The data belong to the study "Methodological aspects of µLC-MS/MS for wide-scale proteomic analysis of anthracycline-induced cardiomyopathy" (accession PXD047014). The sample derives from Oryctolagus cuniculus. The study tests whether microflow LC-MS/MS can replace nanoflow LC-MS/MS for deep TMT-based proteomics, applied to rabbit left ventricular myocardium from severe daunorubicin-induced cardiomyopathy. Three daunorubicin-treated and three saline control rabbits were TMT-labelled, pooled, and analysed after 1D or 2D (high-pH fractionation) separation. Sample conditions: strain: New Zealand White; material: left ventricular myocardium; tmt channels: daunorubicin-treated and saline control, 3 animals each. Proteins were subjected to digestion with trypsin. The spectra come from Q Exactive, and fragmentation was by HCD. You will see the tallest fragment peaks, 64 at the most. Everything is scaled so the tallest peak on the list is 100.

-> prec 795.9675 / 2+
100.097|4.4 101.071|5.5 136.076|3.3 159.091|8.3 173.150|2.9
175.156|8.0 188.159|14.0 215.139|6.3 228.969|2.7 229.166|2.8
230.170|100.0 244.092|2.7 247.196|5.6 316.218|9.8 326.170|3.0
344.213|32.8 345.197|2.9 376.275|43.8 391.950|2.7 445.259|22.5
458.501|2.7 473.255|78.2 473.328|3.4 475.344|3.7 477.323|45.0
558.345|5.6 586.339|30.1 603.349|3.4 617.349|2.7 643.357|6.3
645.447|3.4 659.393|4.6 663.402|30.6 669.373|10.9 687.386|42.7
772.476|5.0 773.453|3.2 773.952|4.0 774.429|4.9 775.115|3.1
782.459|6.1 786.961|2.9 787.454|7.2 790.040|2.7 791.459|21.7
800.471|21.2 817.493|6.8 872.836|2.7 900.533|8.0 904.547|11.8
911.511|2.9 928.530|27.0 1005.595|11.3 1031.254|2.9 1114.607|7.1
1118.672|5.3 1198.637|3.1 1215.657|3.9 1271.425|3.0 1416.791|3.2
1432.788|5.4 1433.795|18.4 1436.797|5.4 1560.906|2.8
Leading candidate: (tmt)-NEITLQWTK(tmt) [very high, 99%]
Formula: C67[13C]8H121N15[15N]2O20
Monoisotopic mass: 1589.9183 Da
Bonds covered: 8 of 8
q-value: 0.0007
Stretches of unproven order: none
Fragment assignments:
100.097|4.4[none] 101.071|5.5[immonium Q] 136.076|3.3[none] 159.091|8.3[immonium W] 173.150|2.9[none]
175.156|8.0[none] 188.159|14.0[none] 215.139|6.3[internal IT] 228.969|2.7[none] 229.166|2.8[none]
230.170|100.0[whole tag] 244.092|2.7[none] 247.196|5.6[none] 316.218|9.8[a1] 326.170|3.0[none]
344.213|32.8[b1] 345.197|2.9[none] 376.275|43.8[y1] 391.950|2.7[none] 445.259|22.5[a2]
458.501|2.7[none] 473.255|78.2[b2] 473.328|3.4[none] 475.344|3.7[none] 477.323|45.0[y2]
558.345|5.6[a3] 586.339|30.1[b3] 603.349|3.4[none] 617.349|2.7[none] 643.357|6.3[none]
645.447|3.4[none] 659.393|4.6[a4] 663.402|30.6[y3] 669.373|10.9[b4-H2O] 687.386|42.7[b4]
772.476|5.0[a5] 773.453|3.2[y4-H2O] 773.952|4.0[none] 774.429|4.9[y4-NH3] 775.115|3.1[none]
782.459|6.1[b5-H2O] 786.961|2.9[parent-H2O²⁺] 787.454|7.2[parent-NH3²⁺] 790.040|2.7[none] 791.459|21.7[y4]
800.471|21.2[b5] 817.493|6.8[none] 872.836|2.7[none] 900.533|8.0[a6] 904.547|11.8[y5]
911.511|2.9[b6-NH3] 928.530|27.0[b6] 1005.595|11.3[y6] 1031.254|2.9[none] 1114.607|7.1[b7]
1118.672|5.3[y7] 1198.637|3.1[b8-NH3] 1215.657|3.9[b8] 1271.425|3.0[none] 1416.791|3.2[none]
1432.788|5.4[none] 1433.795|18.4[none] 1436.797|5.4[none] 1560.906|2.8[none]